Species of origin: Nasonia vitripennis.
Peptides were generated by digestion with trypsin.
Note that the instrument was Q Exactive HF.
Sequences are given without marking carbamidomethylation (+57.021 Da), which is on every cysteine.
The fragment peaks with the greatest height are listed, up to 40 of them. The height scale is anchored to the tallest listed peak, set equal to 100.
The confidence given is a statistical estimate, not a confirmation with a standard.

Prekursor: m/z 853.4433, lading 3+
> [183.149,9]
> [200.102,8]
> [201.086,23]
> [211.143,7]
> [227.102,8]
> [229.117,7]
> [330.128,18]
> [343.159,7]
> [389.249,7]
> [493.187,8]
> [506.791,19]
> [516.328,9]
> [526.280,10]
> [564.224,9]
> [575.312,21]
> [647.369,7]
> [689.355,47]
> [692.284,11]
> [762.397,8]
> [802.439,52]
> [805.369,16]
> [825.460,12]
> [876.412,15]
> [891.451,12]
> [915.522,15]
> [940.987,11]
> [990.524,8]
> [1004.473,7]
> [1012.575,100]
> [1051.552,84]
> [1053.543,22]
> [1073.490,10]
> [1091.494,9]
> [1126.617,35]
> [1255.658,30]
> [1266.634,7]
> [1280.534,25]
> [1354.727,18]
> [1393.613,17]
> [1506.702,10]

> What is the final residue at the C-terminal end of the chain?
Arginine, written R.

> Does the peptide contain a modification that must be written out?
No.

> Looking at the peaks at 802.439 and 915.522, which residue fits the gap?
Here the gap is 113.083, a match for leucine or isoleucine (L/I) with its residue mass of 113.084.

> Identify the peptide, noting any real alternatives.
AEEYAQLAQSIVENPLLNGETIR
Confidence in the match: 0.99

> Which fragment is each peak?
1012.575 [y9] | 802.439 [y7] | 689.355 [y6] | 1126.617 [y10] | 1255.658 [y11] | 201.086 [b2] | 575.312 [y5] | 506.791 [y9²⁺] | 1354.727 [y12] | 330.128 [b3] | 805.369 [b7] | 876.412 [b8] | 915.522 [y8] | 692.284 [b6] | 1073.490 [b10-H2O] | 564.224 [b5] | 1091.494 [b10] | 183.149 [internal PL-CO] | 493.187 [b4] | 200.102 [internal AQ] | 389.249 [y3] | 1004.473 [b9] | 211.143 [internal PL] | 229.117 [internal VE] | 343.159 [internal VEN]
Further peaks fit a co-eluting peptide: RVFIMDNCEDLIPEYLNFIR/3 at m/z 853.09, with 516.328 [b4] | 647.369 [b5] | 762.397 [b6] | 825.460 [y6] | 1051.552 [y8] | 1280.534 [b10] | 1393.613 [b11] | 1506.702 [b12]